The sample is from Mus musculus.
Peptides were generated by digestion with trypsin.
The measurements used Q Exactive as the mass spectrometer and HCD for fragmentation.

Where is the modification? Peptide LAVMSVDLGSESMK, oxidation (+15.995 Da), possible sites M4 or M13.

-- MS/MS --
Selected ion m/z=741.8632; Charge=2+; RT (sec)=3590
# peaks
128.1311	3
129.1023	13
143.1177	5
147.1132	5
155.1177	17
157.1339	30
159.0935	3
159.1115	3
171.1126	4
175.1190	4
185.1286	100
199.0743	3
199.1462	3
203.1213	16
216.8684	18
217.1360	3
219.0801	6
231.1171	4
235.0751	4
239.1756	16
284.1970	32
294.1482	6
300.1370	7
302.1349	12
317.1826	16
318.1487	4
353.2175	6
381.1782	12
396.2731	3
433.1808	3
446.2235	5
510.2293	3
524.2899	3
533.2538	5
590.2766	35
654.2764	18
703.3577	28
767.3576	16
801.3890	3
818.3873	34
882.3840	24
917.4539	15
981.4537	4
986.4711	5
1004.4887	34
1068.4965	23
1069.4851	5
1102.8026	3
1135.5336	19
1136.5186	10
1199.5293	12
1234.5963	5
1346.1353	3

The site that agrees with y6 at 654.2764, y8 at 882.3840 and y10 at 1068.4965 is M13 and not M4. The answer is M13, corresponding to LAVMSVDLGSESM(+15.99)K.

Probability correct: 99%
Assignments: 185.13 b2, 590.28 y6-CH4SO, 1004.49 y10-CH4SO, 818.39 y8-CH4SO, 284.20 b3, 157.13 a2, 703.36 y7-CH4SO, 882.38 y8, 1068.50 y10, 1135.53 y11-CH4SO, 654.28 y6, 203.12 VM-CO internal, 767.36 y7, 317.18 y3-CH4SO, 917.45 y9-CH4SO, 129.10 y1-H2O, 1199.53 y11, 302.13 SVD internal, 381.18 y3, 300.14 VMS-H2O internal, 219.08 MS internal, 294.15 y2, 1234.60 y12-CH4SO, 446.22 y4-CH4SO, 533.25 y5-CH4SO, 143.12 AV-CO internal, 147.11 y1, 171.11 AV internal, 981.45 y9, 231.12 VM internal, 318.15 VMS internal, 235.08 SM(+15.99) internal, 510.23 y4, 433.18 y8-NH3++